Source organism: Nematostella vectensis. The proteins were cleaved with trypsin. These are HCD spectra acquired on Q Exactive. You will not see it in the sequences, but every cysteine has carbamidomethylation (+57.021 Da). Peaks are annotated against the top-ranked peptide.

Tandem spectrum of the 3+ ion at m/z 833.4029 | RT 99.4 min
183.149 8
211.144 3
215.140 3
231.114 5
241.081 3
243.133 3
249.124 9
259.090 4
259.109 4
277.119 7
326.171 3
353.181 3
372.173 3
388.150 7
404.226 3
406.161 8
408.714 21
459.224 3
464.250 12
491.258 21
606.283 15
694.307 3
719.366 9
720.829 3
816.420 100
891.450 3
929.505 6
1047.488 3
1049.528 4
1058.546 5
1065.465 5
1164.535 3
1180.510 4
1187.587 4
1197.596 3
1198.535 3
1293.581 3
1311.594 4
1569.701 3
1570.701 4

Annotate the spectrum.
- 404.23: y4
- 491.26: y5
- 606.28: y6
- 719.37: y7
- 816.42: y8
- 408.71: y8^2
- 929.51: y9
- 1058.55: y10
- 1187.59: y11
- 277.12: b2
- 406.16: b3
- 1198.54: b10
- 1311.59: b11
- 720.83: b12^2
- 1569.70: b13
- 259.11: b2-18
- 388.15: b3-18
- 1180.51: b10-18
- 1293.58: b11-18
- 249.12: a2
- 183.15: internal-IP-28
- 211.14: internal-IP
- 215.14: internal-TI
- 241.08: internal-EE-18
- 243.13: internal-IE
- 259.09: internal-EE
- 326.17: internal-PLD
- 1570.70: b13 isotope

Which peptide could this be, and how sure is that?
EFEVGEDKYTIEEIPLDSGATR
Confidence: 0.99
Competing matches: none found

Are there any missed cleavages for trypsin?
The number of missed sites is 1: after K8.

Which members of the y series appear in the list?
y4, y5, y6, y7, y8, y9, y10 and y11.